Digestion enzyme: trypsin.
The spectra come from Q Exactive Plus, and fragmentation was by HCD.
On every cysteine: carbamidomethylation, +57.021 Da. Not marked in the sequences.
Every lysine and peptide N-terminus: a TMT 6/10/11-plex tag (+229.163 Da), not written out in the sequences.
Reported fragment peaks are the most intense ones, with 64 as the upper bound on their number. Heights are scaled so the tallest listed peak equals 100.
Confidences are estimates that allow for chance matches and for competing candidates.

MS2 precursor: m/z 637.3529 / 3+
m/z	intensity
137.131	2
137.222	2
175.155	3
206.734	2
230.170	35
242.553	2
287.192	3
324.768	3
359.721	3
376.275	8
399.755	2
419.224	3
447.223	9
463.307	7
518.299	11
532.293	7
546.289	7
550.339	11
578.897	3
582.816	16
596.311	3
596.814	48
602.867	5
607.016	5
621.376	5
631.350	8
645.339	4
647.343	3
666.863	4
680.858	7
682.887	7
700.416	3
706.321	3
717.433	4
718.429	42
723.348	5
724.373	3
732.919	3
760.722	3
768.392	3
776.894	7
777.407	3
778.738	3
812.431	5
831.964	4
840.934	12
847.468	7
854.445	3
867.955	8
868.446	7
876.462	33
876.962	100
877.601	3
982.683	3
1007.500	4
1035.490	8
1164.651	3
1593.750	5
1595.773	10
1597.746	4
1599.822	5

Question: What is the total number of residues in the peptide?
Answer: The peptide is 11 residues long.

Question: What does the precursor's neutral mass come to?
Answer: M = (m/z − 1.00728) × 3 = 1909.037 Da.

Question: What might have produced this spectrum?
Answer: GCVCKEPASSK
How sure: 0.99
Alternatives: n/a

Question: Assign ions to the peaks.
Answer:
b6^2+: 596.814
y5: 718.429
intact tag: 230.170
y3: 550.339
a3: 518.299
b2: 447.223
precursor-H2O^3+: 631.350
y1: 376.275
y6: 847.468
y2: 463.307
b3: 546.289
b8^2+: 680.858
b5^2+: 532.293
y8^2+: 682.887
y4: 621.376
y7^2+: 602.867
y10^2+: 812.431
b7^2+: 645.339
b4: 706.321
b1: 287.192
b9^2+: 724.373
a2: 419.224
y5^2+: 359.721
y5-H2O: 700.416